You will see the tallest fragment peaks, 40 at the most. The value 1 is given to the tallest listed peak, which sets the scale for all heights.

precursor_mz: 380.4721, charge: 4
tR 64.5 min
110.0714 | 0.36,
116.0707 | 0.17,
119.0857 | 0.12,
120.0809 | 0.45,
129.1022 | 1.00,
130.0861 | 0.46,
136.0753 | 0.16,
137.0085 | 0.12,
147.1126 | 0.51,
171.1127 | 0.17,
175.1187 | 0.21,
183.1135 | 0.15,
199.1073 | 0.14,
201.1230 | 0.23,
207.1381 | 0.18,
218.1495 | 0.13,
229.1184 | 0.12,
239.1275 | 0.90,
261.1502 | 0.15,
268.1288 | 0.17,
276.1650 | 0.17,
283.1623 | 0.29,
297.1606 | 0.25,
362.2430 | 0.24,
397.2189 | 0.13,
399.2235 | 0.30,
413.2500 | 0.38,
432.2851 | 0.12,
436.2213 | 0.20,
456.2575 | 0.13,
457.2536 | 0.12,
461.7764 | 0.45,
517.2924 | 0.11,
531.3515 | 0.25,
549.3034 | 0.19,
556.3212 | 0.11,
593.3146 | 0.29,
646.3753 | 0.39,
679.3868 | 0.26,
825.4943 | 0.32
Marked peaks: y1 at 147.1126; y7 at 825.4943; y7++ at 413.2500; y8++ at 461.7764; b2 at 199.1073; b4 at 399.2235; y1-H2O at 129.1022; y1-NH3 at 130.0861; b3-H2O at 268.1288; a2 at 171.1127; PAREPK internal at 679.3868
Peptide matches:
1. TPSLPTPPAREPKK (90%)
Modified residues: none | Measured neutral mass: 1517.859 Da

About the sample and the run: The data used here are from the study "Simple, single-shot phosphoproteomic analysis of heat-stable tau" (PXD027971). The study's record names Macaca mulatta and Rattus norvegicus. Digestion was done with trypsin. The mass spectrometer used for acquisition was Q Exactive.